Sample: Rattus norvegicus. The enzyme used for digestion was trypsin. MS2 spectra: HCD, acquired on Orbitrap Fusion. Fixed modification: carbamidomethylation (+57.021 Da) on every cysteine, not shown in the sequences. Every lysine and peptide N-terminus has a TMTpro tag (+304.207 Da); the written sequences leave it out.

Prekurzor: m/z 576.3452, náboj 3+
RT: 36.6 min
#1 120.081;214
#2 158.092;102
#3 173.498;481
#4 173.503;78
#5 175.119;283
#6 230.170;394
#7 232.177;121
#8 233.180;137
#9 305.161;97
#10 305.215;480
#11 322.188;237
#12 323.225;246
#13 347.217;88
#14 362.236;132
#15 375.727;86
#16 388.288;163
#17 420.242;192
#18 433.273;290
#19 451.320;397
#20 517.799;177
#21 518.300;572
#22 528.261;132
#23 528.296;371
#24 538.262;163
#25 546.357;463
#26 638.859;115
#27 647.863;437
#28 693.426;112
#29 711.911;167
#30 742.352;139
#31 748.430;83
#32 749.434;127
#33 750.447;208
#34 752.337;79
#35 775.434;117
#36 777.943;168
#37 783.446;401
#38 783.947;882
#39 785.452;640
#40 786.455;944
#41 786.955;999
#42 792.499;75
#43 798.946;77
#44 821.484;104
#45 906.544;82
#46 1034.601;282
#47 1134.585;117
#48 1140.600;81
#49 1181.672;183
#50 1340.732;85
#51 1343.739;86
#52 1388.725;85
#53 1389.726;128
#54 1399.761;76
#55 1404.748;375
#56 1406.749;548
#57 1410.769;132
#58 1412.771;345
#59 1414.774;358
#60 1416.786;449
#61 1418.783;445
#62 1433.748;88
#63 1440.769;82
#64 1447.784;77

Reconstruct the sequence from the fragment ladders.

The uncharged mass of the precursor at m/z 576.3452 (3+) is 1726.014 Da.

The y series goes from the C-terminus, and its starting value is water plus a proton (19.018):
y1 451.320: +432.302 = K(+304.21)
y? 792.499: +341.179 = an unassigned stretch
y? 906.544: +114.045 = N
y? 1034.601: +128.057 = a gap that fits Q, or A + G (order open)
y? 1181.672: +147.071 = F
Between the last y ion and the whole peptide (MH+): 545.35 = a gap that fits L/I + Q, after taking off the terminal +304.21 (order open)

b ions read from the N-terminal end; the starting point is a proton (1.007):
b1 362.236: +361.229 = G with the terminal +304.21
b2 433.273: +71.037 = A
b3 546.357: +113.084 = L/I
b4 693.426: +147.069 = F
b5 750.447: +57.021 = G
b6 821.484: +71.037 = A

From these steps alone: GALFGAN(341.179 Da)K. I and L are not distinguished.

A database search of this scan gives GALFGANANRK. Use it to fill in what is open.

ANR accounts for the 341.179 gap (calc. 341.181).
Its calculated mass is 1726.014 Da, and the precursor gives 1726.014.

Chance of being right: 99%
Fragment matches:
| m/z | ion |
|---|---|
| 120.081 | imm. F |
| 305.215 | intact tag |
| 362.236 | b1 |
| 433.273 | b2 |
| 451.320 | y1 |
| 546.357 | b3 |
| 638.859 | b10++ |
| 693.426 | b4 |
| 750.447 | b5 |
| 792.499 | y4 |
| 821.484 | b6 |
| 906.544 | y5 |
| 1034.601 | y7 |
| 1181.672 | y8 |